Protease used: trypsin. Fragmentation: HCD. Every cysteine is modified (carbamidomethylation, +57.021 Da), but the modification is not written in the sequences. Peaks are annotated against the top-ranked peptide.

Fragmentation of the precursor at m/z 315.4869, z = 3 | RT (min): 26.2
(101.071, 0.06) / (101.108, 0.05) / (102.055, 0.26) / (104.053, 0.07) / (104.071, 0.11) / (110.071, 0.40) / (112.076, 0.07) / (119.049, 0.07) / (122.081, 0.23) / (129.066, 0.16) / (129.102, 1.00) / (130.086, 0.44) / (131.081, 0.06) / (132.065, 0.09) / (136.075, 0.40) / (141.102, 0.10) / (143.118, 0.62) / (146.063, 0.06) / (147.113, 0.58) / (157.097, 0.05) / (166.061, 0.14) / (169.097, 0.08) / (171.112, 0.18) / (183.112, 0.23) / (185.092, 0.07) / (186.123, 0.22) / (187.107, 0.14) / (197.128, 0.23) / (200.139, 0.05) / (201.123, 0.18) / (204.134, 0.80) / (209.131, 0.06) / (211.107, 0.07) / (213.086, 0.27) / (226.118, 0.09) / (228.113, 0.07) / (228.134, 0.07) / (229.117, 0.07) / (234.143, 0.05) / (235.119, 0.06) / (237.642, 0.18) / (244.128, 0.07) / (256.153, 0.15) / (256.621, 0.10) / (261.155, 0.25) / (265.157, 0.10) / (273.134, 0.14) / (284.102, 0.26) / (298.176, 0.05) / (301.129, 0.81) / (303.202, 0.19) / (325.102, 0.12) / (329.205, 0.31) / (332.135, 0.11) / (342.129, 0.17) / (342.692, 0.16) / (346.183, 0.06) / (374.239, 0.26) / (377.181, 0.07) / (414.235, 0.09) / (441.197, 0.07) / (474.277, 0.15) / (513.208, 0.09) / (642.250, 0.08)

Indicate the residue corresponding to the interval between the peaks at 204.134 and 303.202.
The gap is 99.068, which matches valine (V), residue mass 99.068.

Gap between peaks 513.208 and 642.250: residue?
Taking the difference yields 129.042, in agreement with glutamate (E), residue mass 129.043.

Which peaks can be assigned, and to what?
147.113  y1 +K
204.134  y2 +G
303.202  y3 +V
301.129  b2 +YH
513.208  b4 +PD
642.250  b5 +E
129.102  y1-H2O
130.086  y1-NH3
186.123  y2-H2O
187.107  y2-NH3
414.235  y4-H2O
273.134  a2
342.129  int. PDE
441.197  int. PDEV
101.108  immonium K
102.055  immonium E
110.071  immonium H
136.075  immonium Y

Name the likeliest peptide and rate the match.
YHPDEVGK
Confidence in the match: secure

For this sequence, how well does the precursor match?
Calculated m/z: 315.4873; error: -1.1 ppm.

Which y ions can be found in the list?
y1, y2 and y3.